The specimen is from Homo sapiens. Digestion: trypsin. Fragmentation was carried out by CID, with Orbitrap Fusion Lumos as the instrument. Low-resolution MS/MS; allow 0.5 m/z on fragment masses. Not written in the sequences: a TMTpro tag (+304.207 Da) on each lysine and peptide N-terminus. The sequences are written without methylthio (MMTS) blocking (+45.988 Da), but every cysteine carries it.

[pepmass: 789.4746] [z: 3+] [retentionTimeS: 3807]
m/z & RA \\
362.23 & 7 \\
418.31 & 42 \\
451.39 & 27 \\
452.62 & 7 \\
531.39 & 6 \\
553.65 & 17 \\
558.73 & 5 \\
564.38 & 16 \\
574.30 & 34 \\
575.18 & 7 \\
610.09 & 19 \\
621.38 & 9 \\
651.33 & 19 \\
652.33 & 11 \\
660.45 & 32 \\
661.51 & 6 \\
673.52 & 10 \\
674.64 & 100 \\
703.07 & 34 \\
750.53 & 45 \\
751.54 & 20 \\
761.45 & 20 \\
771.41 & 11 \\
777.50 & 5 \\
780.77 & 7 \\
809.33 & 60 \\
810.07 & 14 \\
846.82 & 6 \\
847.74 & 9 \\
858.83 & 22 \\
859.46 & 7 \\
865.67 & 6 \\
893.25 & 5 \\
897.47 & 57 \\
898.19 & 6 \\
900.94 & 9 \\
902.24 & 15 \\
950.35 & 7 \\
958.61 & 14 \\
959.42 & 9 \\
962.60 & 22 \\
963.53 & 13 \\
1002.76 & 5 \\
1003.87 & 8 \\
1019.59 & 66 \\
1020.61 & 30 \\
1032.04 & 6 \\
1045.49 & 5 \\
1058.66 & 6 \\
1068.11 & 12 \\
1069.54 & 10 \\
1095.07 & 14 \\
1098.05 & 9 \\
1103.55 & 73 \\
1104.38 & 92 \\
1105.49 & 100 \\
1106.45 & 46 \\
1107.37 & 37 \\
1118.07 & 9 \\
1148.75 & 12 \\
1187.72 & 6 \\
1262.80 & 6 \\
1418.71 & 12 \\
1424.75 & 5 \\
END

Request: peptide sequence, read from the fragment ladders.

Converting the precursor at m/z 789.4746 (3+) to neutral mass gives 2365.402 Da.

The y ions, taken from the C-terminus, build up from water plus a proton (19.018):
y1 451.39: +432.37 = K(+304.21)
y2 564.38: +112.99 = L/I
y3 651.33: +86.95 = S
y4 750.53: +99.20 = V
y5 865.67: +115.14 = D
y6 962.60: +96.93 = P
y7 1019.59: +56.99 = G
y8 1148.75: +129.16 = E
Taking the last y ion from MH+ leaves 1217.66 = a gap that this step does not resolve

Stepping through the b ions from the N-terminus, beginning from a proton (1.007):
b1 362.23: +361.22 = G with the terminal +304.21
b3 574.30: +212.07 = possibly D + P, or L/I + V (order not shown)
b4 673.52: +99.22 = V

The complement of y 1148.75 lies 545.15 from b 673.52: possibly K(+304.21) + L/I (order not shown)

Reading, N- to C-terminus: G<212.07>V<545.15>EGPDVSLK (unresolved stretches are given as masses). I and L are not distinguished.

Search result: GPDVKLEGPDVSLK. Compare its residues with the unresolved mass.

PD accounts for the 212.07 gap (calc. 212.080).
K[TMTpro]L accounts for the 545.15 gap (calc. 545.386).
Total: 2365.404 Da calculated, 2365.402 Da from the precursor.

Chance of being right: 99%
Annotated peaks: 362.23 -> b1, 451.39 -> y1, 553.65 -> b5^2, 564.38 -> y2, 574.30 -> b3, 575.18 -> b3 iso1, 610.09 -> b6^2, 651.33 -> y3, 673.52 -> b4, 674.64 -> b7^2, 703.07 -> b8^2, 750.53 -> y4, 809.33 -> b10^2, 847.74 -> y10^2, 858.83 -> b11^2, 865.67 -> y5, 897.47 -> y11^2, 902.24 -> b12^2, 958.61 -> b13^2, 962.60 -> y6, 963.53 -> y6 iso1, 1019.59 -> y7, 1020.61 -> y7 iso1, 1148.75 -> y8